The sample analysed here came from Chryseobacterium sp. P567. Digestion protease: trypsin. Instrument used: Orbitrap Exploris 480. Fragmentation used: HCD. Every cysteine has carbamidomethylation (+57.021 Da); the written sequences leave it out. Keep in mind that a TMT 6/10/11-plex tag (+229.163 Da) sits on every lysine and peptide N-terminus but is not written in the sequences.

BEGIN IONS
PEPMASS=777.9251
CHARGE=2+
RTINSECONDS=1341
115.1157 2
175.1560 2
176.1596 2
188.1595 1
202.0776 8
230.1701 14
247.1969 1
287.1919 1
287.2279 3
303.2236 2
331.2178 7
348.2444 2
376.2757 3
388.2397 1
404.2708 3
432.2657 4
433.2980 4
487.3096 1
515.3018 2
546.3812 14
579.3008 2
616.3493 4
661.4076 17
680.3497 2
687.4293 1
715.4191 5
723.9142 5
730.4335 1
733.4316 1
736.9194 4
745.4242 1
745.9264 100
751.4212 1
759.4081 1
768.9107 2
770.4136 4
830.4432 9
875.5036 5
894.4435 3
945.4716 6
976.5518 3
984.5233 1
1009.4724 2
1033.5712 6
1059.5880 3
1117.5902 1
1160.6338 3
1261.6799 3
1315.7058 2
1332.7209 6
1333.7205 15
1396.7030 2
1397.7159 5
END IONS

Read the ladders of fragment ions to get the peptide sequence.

The 2+ precursor ion, m/z 777.9251, has neutral mass 1553.836 Da.

y ions: C-terminus first, starting mass water plus a proton (19.018):
y1 376.2757: +357.2579 = K(+229.16)
y2 433.2980: +57.0223 = G
y3 546.3812: +113.0832 = L/I
y4 661.4076: +115.0264 = D
y6 875.5036: +214.0960 = a gap consistent with D + V
y7 976.5518: +101.0482 = T
What remains between the final y ion and the whole peptide (MH+)? 578.29 = a gap consistent with W + Y, after taking off the terminal +229.16

b ladder as read from the N-terminus, with a proton (1.007) as the base:
b1 331.2178: +330.2105 = T with the terminal +229.16
b2 432.2657: +101.0479 = T
b3 579.3008: +147.0351 = M(+15.99)
b4 680.3497: +101.0489 = T
b6 894.4435: +214.0938 = a gap consistent with D + V
b7 1009.4724: +115.0289 = D
Whole peptide (MH+, less water) minus the last b ion: 527.36 = an unread stretch

The steps fix TTM[+15.9949]T{214.0938}DLGK, where a mass stands for residues that they leave open. L is written for L/I.

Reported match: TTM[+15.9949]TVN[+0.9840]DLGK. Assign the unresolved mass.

- VN[+0.9840]: calculated 214.095, observed 214.0938
Whole peptide: calculated 1553.838 Da, measured 1553.836.

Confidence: firm
Fragment assignments: 230.1701 is tag ion; 303.2236 is a1; 331.2178 is b1; 376.2757 is y1; 404.2708 is a2; 432.2657 is b2; 433.2980 is y2; 515.3018 is b3-CH4SO; 546.3812 is y3; 579.3008 is b3; 616.3493 is b4-CH4SO; 661.4076 is y4; 680.3497 is b4; 715.4191 is b5-CH4SO; 745.9264 is p-CH4SO^2; 759.4081 is y5-NH3; 830.4432 is b6-CH4SO; 875.5036 is y6; 894.4435 is b6; 945.4716 is b7-CH4SO; 976.5518 is y7; 1009.4724 is b7; 1059.5880 is y8-CH4SO; 1160.6338 is y9-CH4SO